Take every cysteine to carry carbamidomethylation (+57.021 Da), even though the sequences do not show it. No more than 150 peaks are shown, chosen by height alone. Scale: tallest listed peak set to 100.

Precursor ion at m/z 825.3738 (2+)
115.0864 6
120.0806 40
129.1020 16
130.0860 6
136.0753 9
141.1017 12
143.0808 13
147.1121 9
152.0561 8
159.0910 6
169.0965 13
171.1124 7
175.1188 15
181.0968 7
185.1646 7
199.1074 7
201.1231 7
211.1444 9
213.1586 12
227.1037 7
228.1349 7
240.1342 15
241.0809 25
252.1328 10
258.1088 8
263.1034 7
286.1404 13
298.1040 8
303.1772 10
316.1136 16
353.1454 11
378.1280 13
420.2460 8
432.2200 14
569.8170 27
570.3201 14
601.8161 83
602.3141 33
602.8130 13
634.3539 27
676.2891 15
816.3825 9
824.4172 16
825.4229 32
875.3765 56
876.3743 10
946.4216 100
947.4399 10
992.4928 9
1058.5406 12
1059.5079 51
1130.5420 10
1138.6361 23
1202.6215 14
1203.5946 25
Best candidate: AAFDDAIAAQEDEQR, probability 99%
Modified residues: none
Elemental formula: C68H104N20O28
Error: +0.1 ppm
Bonds covered: 9 of 14
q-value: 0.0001
Precursor neutral mass: 1648.733 Da
Stretches of unproven order: F3-D5, A9-Q10, E11-D12
Annotation:
y1: 175.1188
y2: 303.1772
y3: 432.2200
y5: 676.2891
y7: 875.3765
y8: 946.4216
y9: 1059.5079
y10: 1130.5420
b2: 143.0808
a2: 115.0864
internal-FDD: 378.1280
immonium F: 120.0806
y7+i: 876.3743

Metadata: The proteins had been digested by trypsin. Source instrument: Q Exactive.